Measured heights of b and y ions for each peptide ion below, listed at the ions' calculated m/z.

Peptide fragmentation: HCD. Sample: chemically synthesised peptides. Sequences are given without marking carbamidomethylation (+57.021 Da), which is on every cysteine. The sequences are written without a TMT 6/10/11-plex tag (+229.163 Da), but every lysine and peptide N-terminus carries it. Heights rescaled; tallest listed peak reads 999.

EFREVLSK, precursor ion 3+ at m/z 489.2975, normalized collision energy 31
232.158 30 <y2++>
288.700 40 <y3++>
331.695 330 <b3++>
359.213 350 <b1>
376.276 250 <y1>
396.216 250 <b4++>
445.750 110 <b5++>
463.308 999 <y2>
480.806 30 <y6++>
502.292 90 <b6++>
506.281 90 <b2>
545.808 80 <b7++>
554.340 779 <y7++>
576.392 559 <y3>
675.460 220 <y4>
804.503 180 <y5>

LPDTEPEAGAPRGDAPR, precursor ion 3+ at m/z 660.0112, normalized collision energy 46
175.119 579 <y1>
272.172 190 <y2>
343.209 999 <y3>
343.254 709 <b1>
384.709 50 <y7++>
420.228 10 <y8++>
440.307 10 <b2>
448.738 20 <y9++>
458.236 20 <y4>
484.257 140 <y10++>
515.257 110 <y5>
555.334 310 <b3>
597.305 160 <y12++>
656.382 100 <b4>
712.350 60 <y14++>
768.411 20 <y7>
785.424 160 <b5>
818.390 50 <y16++>
1011.520 10 <b7>
1193.602 20 <y12>

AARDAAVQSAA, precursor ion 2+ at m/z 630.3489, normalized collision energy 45
161.092 400 <y2>
248.124 71 <y3>
301.207 257 <b1>
357.708 500 <b5++>
372.244 214 <b2>
393.227 842 <b6++>
442.761 557 <b7++>
506.790 999 <b8++>
528.346 71 <b3>
550.307 243 <b9++>
585.825 29 <b10++>
643.372 214 <b4>
714.410 214 <b5>
785.447 485 <b6>
884.515 285 <b7>
888.453 29 <y9>
959.490 43 <y10>
1012.574 86 <b8>

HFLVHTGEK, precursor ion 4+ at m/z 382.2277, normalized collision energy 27
184.118 340 <b1++>
257.652 120 <b2++>
288.508 190 <b5+++>
314.194 110 <b3++>
322.190 100 <b6+++>
332.197 130 <y4++>
341.198 100 <b7+++>
363.729 70 <b4++>
367.229 999 <b1>
376.276 779 <y1>
384.212 110 <b8+++>
387.227 50 <y8+++>
400.727 380 <y5++>
432.258 260 <b5++>
450.261 270 <y6++>
505.318 410 <y2>
506.803 240 <y7++>
511.293 50 <b7++>
514.298 210 <b2>
562.340 719 <y3>
580.337 100 <y8++>
627.382 200 <b3>
663.387 260 <y4>
726.450 350 <b4>
800.446 20 <y5>

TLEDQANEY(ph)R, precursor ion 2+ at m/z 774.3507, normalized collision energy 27
175.119 180 <y1>
331.218 250 <b1>
418.149 589 <y2>
444.302 170 <b2>
547.191 40 <y3>
573.345 230 <b3>
661.234 70 <y4>
688.371 999 <b4>
732.271 100 <y5>
816.430 150 <b5>
860.330 300 <y6>
887.467 130 <b6>
975.357 140 <y7>
1001.510 50 <b7>
1104.399 50 <y8>
1130.553 230 <b8>
1217.483 100 <y9>
1373.582 70 <b9>

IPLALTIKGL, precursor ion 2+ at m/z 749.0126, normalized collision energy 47
189.123 20 <y2>
343.254 999 <b1>
440.307 90 <b2>
546.381 490 <y3>
553.391 130 <b3>
624.428 140 <b4>
659.465 170 <y4>
737.512 70 <b5>
760.513 170 <y5>
838.560 50 <b6>
873.597 80 <y6>
944.634 60 <y7>
1057.718 20 <y8>
1154.771 70 <y9>

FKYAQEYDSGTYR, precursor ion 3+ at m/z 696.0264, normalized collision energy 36
175.119 380 <y1>
338.182 50 <y2>
367.752 160 <b2++>
377.239 100 <b1>
439.230 20 <y3>
449.284 240 <b3++>
484.802 310 <b4++>
496.251 60 <y4>
548.831 310 <b5++>
583.283 999 <y5>
613.353 500 <b6++>
694.884 130 <b7++>
698.310 140 <y6>
734.497 30 <b2>
752.398 799 <b8++>
795.914 150 <b9++>
824.425 200 <b10++>
855.420 150 <y12++>
861.374 230 <y7>
874.948 120 <b11++>
897.560 30 <b3>
956.480 140 <b12++>
968.597 40 <b4>
990.416 170 <y8>
1096.656 20 <b5>
1118.475 140 <y9>
1189.512 180 <y10>
1225.698 30 <b6>
1352.575 120 <y11>